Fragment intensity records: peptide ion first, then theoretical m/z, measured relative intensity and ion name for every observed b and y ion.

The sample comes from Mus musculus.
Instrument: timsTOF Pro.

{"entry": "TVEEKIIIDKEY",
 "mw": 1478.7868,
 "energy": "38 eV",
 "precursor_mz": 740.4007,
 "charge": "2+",
 "masses": [330.166, 439.219, 459.209, 554.246, 587.304, 667.330, 700.388, 780.414, 813.472, 893.498, 926.556, 1021.593, 1041.583],
 "heights": [71, 83, 55, 40, 52, 29, 100, 35, 43, 36, 53, 48, 85],
 "ann": ["b3", "y3", "b4", "y4", "b5", "y5", "b6", "y6", "b7", "y7", "b8", "y8", "b9"]}

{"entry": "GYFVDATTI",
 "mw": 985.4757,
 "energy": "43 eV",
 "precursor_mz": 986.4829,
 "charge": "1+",
 "masses": [368.160, 405.234, 467.229, 520.261, 582.256, 653.293, 754.341, 766.398, 855.388],
 "heights": [37, 40, 26, 64, 63, 71, 100, 90, 59],
 "ann": ["b3", "y4", "b4", "y5", "b5", "b6", "b7", "y7", "b8"]}

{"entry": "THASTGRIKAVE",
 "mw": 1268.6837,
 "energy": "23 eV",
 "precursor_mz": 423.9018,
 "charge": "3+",
 "masses": [310.151, 356.180, 386.737, 397.183, 446.261, 476.770, 480.777, 512.288, 516.296, 559.345, 561.823, 584.825, 711.353, 715.446, 772.468, 960.547, 1023.569],
 "heights": [28, 34, 45, 39, 43, 40, 47, 62, 100, 25, 43, 32, 33, 6, 39, 13, 39],
 "ann": ["b3", "b7++", "y7++", "b4", "y4", "b9++", "y9++", "b10++", "y10++", "y5", "b11++", "y11++", "b7", "y6", "y7", "y9", "b10"]}

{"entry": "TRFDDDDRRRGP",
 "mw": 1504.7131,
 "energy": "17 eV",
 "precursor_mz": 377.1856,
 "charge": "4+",
 "masses": [329.193, 405.224, 493.742, 511.220, 520.251, 551.255, 635.278, 750.305, 865.332],
 "heights": [100, 62, 61, 50, 52, 18, 54, 81, 35],
 "ann": ["y3", "b3", "y8++", "b8++", "b4", "y9++", "b5", "b6", "b7"]}

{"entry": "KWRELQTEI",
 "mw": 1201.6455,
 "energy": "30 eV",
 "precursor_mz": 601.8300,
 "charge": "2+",
 "masses": [362.192, 471.283, 490.251, 600.325, 603.335, 713.409, 841.468, 888.479, 942.516, 1071.558, 1074.558],
 "heights": [88, 67, 32, 44, 100, 54, 66, 48, 72, 50, 64],
 "ann": ["y3", "b3", "y4", "b4", "y5", "b5", "b6", "y7", "b7", "b8", "y8"]}

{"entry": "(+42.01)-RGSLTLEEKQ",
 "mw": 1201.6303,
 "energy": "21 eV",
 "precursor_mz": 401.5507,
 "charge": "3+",
 "masses": [323.674, 335.698, 400.219, 404.214, 456.257, 464.740, 502.767, 528.788, 533.257, 557.304, 646.341, 670.388, 747.388, 799.431, 928.473, 1004.526],
 "heights": [43, 32, 41, 26, 28, 28, 53, 30, 100, 22, 50, 31, 47, 17, 16, 15],
 "ann": ["y5++", "b6++", "b7++", "y3", "b4", "b8++", "y9++", "b9++", "y4", "b5", "y5", "b6", "y6", "b7", "b8", "y9"]}

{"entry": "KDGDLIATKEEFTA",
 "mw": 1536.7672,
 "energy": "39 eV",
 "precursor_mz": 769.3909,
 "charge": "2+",
 "masses": [416.178, 467.214, 529.262, 642.346, 713.383, 724.351, 814.430, 825.399, 896.436, 942.525, 1009.520, 1071.568],
 "heights": [52, 82, 100, 95, 36, 52, 41, 48, 55, 72, 46, 65],
 "ann": ["b4", "y4", "b5", "b6", "b7", "y6", "b8", "y7", "y8", "b9", "y9", "b10"]}

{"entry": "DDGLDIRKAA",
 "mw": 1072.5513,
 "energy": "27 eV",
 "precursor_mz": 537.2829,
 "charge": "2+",
 "masses": [401.167, 445.288, 516.194, 558.372, 629.278, 673.399, 785.379, 786.483, 843.505, 913.474, 958.532, 984.511],
 "heights": [9, 17, 26, 42, 15, 100, 31, 12, 33, 8, 21, 15],
 "ann": ["b4", "y4", "b5", "y5", "b6", "y6", "b7", "y7", "y8", "b8", "y9", "b9"]}

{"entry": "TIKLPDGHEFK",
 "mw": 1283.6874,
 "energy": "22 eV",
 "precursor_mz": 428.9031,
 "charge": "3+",
 "masses": [309.156, 415.196, 423.224, 431.743, 456.318, 471.738, 496.264, 535.785, 560.283, 569.798, 592.327, 617.304, 668.398, 732.331, 829.384, 942.468],
 "heights": [83, 48, 92, 48, 66, 51, 43, 91, 35, 36, 30, 53, 40, 56, 100, 16],
 "ann": ["y5++", "y7++", "y3", "b8++", "b4", "y8++", "b9++", "y9++", "y4", "b10++", "y10++", "y5", "b6", "y6", "y7", "y8"]}

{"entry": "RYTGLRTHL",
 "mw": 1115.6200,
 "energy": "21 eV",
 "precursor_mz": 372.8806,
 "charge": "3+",
 "masses": [320.172, 370.208, 374.217, 421.219, 424.741, 478.241, 480.767, 493.270, 526.310, 591.325, 639.394, 696.415, 747.426, 797.463, 848.474, 960.526],
 "heights": [7, 15, 24, 15, 36, 51, 40, 100, 20, 29, 14, 24, 11, 15, 13, 12],
 "ann": ["b2", "y3", "b6++", "b3", "b7++", "b4", "y8++", "b8++", "y4", "b5", "y5", "y6", "b6", "y7", "b7", "y8"]}

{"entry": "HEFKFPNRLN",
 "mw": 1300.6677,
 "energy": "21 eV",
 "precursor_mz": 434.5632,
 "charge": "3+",
 "masses": [307.174, 345.174, 380.709, 393.700, 402.246, 414.177, 516.289, 518.290, 528.772, 542.272, 582.812, 585.314, 613.342, 689.341, 760.410, 888.505],
 "heights": [37, 40, 74, 41, 23, 27, 31, 36, 36, 31, 28, 73, 100, 44, 10, 4],
 "ann": ["y5++", "b5++", "y6++", "b6++", "y3", "b3", "y4", "y8++", "b8++", "b4", "y9++", "b9++", "y5", "b5", "y6", "y7"]}